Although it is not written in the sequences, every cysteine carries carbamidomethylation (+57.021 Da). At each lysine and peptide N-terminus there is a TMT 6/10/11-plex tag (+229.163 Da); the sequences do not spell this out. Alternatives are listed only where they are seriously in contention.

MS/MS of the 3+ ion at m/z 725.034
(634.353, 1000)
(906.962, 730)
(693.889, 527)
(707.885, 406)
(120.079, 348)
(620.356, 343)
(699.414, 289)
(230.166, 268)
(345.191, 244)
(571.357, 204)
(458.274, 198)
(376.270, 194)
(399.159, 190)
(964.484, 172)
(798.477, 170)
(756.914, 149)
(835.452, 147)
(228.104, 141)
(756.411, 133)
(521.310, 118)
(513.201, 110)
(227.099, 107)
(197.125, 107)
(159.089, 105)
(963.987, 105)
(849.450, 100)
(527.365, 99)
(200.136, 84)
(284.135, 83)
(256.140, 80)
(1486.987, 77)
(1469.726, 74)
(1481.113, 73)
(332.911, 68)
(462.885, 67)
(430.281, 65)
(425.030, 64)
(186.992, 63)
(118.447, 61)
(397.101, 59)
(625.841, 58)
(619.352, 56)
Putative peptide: DLLQVSRPEFPWDNID
Match confidence: near certain
Next best: none close
Elemental formula: C96[13C]4H150N23[15N]O30 | Monoisotopic mass: 2172.1054 Da | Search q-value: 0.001 | Protein match: Proenkephalin-A (Penk, P22005) | Position in protein: 67-82 | Cleavage: one end was not made by the enzyme | Order not shown by the fragments: S6-R7, P8-E9, I15-D16
Assignments:
- 345.191: b1
- 458.274: b2
- 571.357: b3
- 699.414: b4
- 798.477: b5
- 521.310: b7++
- 634.353: b9++
- 707.885: b10++
- 756.411: b11++
- 849.450: b12++
- 906.962: b13++
- 963.987: b14++
- 625.841: b9-NH3++
- 430.281: a2
- 227.099: internal-PE
- 256.140: internal-PW-CO
- 284.135: internal-PW
- 399.159: internal-PWD
- 513.201: internal-PWDN
- 120.079: imm. F
- 159.089: imm. W
- 230.166: intact tag
- 756.914: b11++ iso1
- 964.484: b14++ iso1

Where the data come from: The origin of the sample is Mus musculus. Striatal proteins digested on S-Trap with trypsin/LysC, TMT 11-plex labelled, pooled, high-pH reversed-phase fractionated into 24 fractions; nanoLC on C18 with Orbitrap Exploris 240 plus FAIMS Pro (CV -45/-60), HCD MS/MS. Enzymatic digestion was performed using trypsin. Mass spectrometer Orbitrap Exploris 240, fragmentation HCD.